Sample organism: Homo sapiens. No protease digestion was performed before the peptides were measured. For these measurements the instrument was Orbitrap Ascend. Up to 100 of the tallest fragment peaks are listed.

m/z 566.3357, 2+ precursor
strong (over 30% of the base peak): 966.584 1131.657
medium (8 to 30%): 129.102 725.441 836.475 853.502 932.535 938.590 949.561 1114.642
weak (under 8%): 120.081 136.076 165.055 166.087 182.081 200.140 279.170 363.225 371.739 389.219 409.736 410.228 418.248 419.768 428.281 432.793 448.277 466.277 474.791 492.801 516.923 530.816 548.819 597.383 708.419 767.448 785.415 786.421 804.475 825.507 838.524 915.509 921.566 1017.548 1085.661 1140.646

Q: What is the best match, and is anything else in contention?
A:
1. AKQRLQQLF [confident]

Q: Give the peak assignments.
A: 120.081: imm F, 166.087: y1, 200.140: b2, 279.170: y2, 363.225: b6++, 389.219: y3-H2O, 418.248: b7-H2O++, 474.791: b8-H2O++, 530.816: y8++, 597.383: b5, 708.419: b6-NH3, 725.441: b6, 804.475: y6, 825.507: a7, 836.475: b7-NH3, 853.502: b7, 915.509: y7-NH3, 932.535: y7, 938.590: a8, 949.561: b8-NH3, 966.584: b8, 1131.657: prec

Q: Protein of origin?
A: Mitochondrial import receptor subunit TOM7 homolog (TOMM7, Q9P0U1), residues 8 to 16.

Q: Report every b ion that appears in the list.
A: b2, b5, b6, b7 and b8.

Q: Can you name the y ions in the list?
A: y1, y2, y6, y7 and y8.